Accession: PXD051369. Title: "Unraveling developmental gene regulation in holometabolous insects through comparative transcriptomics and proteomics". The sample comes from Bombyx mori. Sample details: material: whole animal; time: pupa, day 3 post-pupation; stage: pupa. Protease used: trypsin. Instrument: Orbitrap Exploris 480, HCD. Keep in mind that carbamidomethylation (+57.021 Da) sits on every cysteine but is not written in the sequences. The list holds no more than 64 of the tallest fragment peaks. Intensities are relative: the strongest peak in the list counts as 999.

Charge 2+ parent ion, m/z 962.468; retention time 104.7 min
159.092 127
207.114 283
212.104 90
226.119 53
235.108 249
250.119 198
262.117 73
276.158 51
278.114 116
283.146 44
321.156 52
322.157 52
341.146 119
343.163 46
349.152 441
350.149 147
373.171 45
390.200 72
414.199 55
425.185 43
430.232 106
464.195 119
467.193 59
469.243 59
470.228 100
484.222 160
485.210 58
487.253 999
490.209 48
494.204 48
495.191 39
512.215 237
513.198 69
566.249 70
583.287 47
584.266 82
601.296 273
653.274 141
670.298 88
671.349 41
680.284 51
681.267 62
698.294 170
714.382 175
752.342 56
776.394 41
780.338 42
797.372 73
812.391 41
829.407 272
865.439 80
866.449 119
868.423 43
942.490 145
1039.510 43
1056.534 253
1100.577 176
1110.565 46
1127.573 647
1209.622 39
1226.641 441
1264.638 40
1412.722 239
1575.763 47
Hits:
  SFNYWVANIDLNPNEK, probability 99%
Elemental formula: C88H126N22O27; Calculated monoisotopic mass: 1922.9163 Da; Share of listed intensity explained: 83%; Bonds covered: 13 of 15; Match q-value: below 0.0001; From protein: Dihydropteridine reductase (101742526, A0A8R2M6A5); Taxon: Bombyx mori; Residues whose order the peaks leave open: S1-F2, E15-K16
Peak annotations:
487.253 y4+
1127.573 y10+
349.152 b3+
1226.641 y11+
207.114 a2+
601.296 y5+
829.407 y7+
1056.534 y9+
235.108 b2+
1412.722 y12+
512.215 b4+
250.119 int NY-CO
714.382 y6+
698.294 b5+
484.222 a4+
350.149 int YW
942.490 y8+
159.092 immonium W
464.195 int NYW
341.146 int PNE
278.114 int NY
470.228 y4-NH3+
212.104 int NP
670.298 a5+
584.266 y5-NH3+
262.117 int FN
390.200 y3+
681.267 b5-NH3+
469.243 y4-H2O+
414.199 int ANID
322.157 int YW-CO
321.156 a3+
276.158 y2+
680.284 b5-H2O+
494.204 b4-H2O+
583.287 y5-H2O+
343.163 int NID
373.171 y3-NH3+
1039.510 y9-NH3+
425.185 int FNY
780.338 b6-NH3+
495.191 b4-NH3+
1209.622 y11-NH3+
Probably co-isolated: FSDYFYPQVFAGAPADK [z=2] - y4+ 430.232, b4+ 513.198, y8+ 776.394, y11+ 1100.577